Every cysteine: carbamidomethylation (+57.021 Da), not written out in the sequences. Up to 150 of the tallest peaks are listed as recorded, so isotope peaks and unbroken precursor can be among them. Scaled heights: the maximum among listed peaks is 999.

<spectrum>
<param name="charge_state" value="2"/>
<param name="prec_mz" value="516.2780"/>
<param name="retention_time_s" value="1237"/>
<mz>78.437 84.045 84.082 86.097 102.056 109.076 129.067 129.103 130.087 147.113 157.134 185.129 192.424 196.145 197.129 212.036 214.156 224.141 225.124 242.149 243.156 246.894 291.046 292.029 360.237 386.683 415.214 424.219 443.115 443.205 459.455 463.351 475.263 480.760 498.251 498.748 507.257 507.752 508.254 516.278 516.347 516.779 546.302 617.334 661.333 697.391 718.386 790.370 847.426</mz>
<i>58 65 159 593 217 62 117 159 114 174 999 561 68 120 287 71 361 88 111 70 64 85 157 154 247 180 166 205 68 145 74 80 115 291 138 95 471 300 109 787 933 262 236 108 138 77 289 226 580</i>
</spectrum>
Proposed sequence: ALETARNEK, very strong
Modified residues: none; Formula: C42H74N14O16; Precursor mass error: +0.7 ppm; Matched intensity: 53%; Bond coverage: 6 of 8; Precursor neutral mass: 1030.541 Da
Peak labels:
y1 147.11
y4 546.30
y5 617.33
y6 718.39
y7 847.43
y7(2+) 424.22
y8(2+) 480.76
b2 185.13
b4 415.21
y1-H2O 129.10
y1-NH3 130.09
a2 157.13
precursor(2+) 516.28
imm(E-H2O) 84.05
imm(K-NH3) 84.08
imm(L/I) 86.10
imm(E) 102.06
precursor(2+) M+1 516.78

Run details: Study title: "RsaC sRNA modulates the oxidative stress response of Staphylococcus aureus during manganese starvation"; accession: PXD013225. The analysed material came from Staphylococcus aureus. Experimental condition: material: cytoplasmic proteins; method: label-free nanoLC-MS/MS. Digestion protease: trypsin.